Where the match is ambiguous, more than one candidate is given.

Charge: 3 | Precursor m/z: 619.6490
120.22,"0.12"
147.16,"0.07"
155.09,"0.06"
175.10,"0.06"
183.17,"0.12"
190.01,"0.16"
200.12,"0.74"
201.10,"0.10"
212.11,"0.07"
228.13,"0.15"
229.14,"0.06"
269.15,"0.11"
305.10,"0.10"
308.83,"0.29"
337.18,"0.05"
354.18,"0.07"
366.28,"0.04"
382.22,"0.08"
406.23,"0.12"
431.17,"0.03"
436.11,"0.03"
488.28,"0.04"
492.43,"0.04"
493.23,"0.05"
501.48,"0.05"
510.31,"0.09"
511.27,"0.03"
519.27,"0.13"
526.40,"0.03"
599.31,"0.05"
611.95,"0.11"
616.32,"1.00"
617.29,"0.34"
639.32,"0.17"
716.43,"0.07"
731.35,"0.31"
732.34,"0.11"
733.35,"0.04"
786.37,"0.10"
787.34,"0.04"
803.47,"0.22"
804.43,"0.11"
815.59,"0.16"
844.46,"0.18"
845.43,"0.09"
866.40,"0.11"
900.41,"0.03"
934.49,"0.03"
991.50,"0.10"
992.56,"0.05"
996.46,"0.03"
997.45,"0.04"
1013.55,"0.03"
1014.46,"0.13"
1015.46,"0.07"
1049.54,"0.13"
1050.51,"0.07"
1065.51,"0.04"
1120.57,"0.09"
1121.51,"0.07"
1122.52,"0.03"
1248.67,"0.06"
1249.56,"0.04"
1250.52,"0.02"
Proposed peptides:
1. NIPNGLQEFLDPLCQR - 99%
PTMs: none; Elemental formula: C81H129N23O25S; Calculated monoisotopic mass: 1855.9251 Da; Share of listed intensity explained: 61%; Backbone bonds with an ion: 10 of 15; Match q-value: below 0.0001; Neutral mass: 1855.925 Da; Residues the ladder does not order: N1-I2, P3-L6, C14-Q15
Annotated peaks: 120.22 F immonium, 175.10 y1, 200.12 a2, 228.13 b2, 308.83 y5^2+, 366.28 y6^2+, 406.23 y3, 519.27 y4, 599.31 y5-NH3, 616.32 y5, 617.29 y5 isotope, 731.35 y6, 732.34 y6 isotope, 815.59 y14^2+, 844.46 y7, 845.43 y7 isotope, 866.40 b8, 991.50 y8, 992.56 y8 isotope, 996.46 b9-NH3, 1013.55 b9, 1120.57 y9, 1121.51 y9 isotope, 1248.67 y10, 1249.56 y10 isotope

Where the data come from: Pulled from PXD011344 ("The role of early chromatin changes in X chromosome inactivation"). The analysed material came from Mus musculus. Peptides were generated by digestion with trypsin. Instrument and fragmentation method: Orbitrap Fusion, HCD. MS2 resolution: low (0.5 m/z tolerance).